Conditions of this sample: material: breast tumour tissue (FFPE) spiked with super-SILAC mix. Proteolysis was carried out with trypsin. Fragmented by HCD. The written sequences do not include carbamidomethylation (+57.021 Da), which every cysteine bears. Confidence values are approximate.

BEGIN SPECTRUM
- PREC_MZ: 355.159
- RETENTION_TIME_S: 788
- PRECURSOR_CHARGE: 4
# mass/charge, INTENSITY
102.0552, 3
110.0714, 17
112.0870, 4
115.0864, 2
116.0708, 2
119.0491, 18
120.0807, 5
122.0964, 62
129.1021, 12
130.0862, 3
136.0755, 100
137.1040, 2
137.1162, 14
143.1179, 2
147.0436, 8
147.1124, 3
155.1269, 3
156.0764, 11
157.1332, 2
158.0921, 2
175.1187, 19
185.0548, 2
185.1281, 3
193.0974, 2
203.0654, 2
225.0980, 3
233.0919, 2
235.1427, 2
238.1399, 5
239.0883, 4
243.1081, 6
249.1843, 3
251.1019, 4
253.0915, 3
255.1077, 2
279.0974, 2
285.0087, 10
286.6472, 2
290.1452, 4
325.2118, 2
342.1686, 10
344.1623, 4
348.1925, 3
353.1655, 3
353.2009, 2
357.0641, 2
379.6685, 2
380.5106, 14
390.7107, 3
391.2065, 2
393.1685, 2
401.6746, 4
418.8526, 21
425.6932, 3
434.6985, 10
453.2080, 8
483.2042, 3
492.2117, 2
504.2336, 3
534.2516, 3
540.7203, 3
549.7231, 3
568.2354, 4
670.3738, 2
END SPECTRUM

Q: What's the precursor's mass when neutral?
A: Multiplying (m/z − 1.00728) by 4 gives a neutral mass of 1416.607 Da.

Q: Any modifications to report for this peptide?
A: Negative.

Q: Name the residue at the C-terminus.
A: Arginine, R.

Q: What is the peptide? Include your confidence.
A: YDDRGSRDYDR
Est. probability: 99%
Lower-ranked matches: n/a

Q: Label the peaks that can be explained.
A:
136.08 → imm(Y)
418.85 → y10+++
175.12 → y1
380.51 → y9+++
434.70 → y7++
342.17 → y8+++
453.21 → y3
568.24 → y4
251.10 → a2
112.09 → imm(R-NH3)
290.15 → y2
483.20 → b8++
504.23 → y8-NH3++
425.69 → b7++
158.09 → y1-NH3
279.10 → b2

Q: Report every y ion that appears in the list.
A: y1, y2, y3, y4, y7, y8, y9 and y10.

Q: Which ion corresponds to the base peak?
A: Peak m/z 136.0755 -> imm(Y): the immonium ion of tyrosine.

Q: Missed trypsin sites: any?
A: The enzyme failed to cut after R4 and R7, giving a count of 2.

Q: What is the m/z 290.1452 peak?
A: The peak at m/z 290.1452 belongs to y2, i.e. the last 2 residues (DR), charge 1+.